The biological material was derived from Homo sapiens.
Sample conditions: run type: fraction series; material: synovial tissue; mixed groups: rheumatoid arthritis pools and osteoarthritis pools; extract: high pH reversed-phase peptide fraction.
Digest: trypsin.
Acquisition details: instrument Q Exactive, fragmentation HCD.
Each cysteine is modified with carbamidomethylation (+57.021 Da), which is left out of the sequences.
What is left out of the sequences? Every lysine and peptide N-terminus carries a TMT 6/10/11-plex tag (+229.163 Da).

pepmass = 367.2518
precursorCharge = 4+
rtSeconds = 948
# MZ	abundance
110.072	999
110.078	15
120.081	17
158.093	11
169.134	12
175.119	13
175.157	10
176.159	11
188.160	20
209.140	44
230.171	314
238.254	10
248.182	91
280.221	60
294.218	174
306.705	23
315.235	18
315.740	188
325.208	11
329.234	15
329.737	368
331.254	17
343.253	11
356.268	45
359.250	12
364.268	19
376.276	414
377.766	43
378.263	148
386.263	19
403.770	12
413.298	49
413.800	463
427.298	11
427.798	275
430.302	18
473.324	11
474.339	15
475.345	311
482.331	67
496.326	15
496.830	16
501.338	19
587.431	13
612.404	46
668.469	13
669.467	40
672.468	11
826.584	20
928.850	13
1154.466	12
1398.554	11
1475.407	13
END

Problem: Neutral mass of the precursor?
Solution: By the relation M = (m/z − 1.00728) × 4, M is 1464.978 Da.

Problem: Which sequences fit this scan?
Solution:
* KAPVHVK (prob. 99%)

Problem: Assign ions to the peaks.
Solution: immonium H = 110.07; intact tag = 230.17; b1++ = 294.22; y3++ = 306.71; b2++ = 329.74; y1-NH3+ = 359.25; y1+ = 376.28; b3++ = 378.26; b4++ = 427.80; y2+ = 475.35; b5++ = 496.33; b5++ isotope = 496.83; b1+ = 587.43; y3+ = 612.40

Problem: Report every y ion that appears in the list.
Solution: y1, y2 and y3.

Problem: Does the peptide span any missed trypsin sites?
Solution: Number missed: 1, directly after K1.